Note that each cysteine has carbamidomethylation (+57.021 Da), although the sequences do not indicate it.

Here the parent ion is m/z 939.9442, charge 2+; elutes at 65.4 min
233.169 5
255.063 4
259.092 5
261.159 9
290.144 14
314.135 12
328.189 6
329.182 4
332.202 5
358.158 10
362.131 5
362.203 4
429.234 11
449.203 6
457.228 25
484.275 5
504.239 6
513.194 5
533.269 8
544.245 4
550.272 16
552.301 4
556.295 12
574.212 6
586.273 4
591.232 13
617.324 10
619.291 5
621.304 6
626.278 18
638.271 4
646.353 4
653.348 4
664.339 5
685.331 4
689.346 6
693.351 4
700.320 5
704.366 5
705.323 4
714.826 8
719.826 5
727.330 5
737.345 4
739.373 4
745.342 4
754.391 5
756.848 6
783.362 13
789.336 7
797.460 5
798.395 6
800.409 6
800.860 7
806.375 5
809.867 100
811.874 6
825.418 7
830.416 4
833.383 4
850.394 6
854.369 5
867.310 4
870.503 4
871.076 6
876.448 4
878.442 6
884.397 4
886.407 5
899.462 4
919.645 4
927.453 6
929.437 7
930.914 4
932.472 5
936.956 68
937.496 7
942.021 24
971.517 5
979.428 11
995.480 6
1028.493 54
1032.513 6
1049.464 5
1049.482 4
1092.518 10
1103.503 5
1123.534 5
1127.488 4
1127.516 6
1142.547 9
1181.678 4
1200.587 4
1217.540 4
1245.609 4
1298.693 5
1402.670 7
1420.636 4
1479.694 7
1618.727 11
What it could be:
#1 LFPTDYNPFYAGFGNR - 90%
Molecular formula: C90H119N21O24 | Mass error: +0.1 ppm | Intensity explained: 27% | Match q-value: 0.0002 | Precursor neutral mass: 1877.874 Da
Fragment assignments: 261.159 (b(2)); 314.135 (internal PTD); 550.272 (y(5)); 621.304 (y(6)); 737.345 (b(6)); 800.860 (y(14)-H2O 2+); 809.867 (y(14) 2+); 833.383 (b(7)-H2O); 1028.493 (y(9)); 1142.547 (y(10)); 1420.636 (y(12)); 1618.727 (y(14))

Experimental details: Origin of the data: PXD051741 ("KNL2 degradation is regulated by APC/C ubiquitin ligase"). Organism: Arabidopsis thaliana. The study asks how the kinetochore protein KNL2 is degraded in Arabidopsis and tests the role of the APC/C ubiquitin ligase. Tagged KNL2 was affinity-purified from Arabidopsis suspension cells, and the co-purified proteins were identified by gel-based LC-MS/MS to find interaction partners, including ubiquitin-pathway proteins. Sample conditions: extract: IgG bead affinity purification, in-gel tryptic digest. Digest: trypsin. Measurements were performed with maXis as the instrument.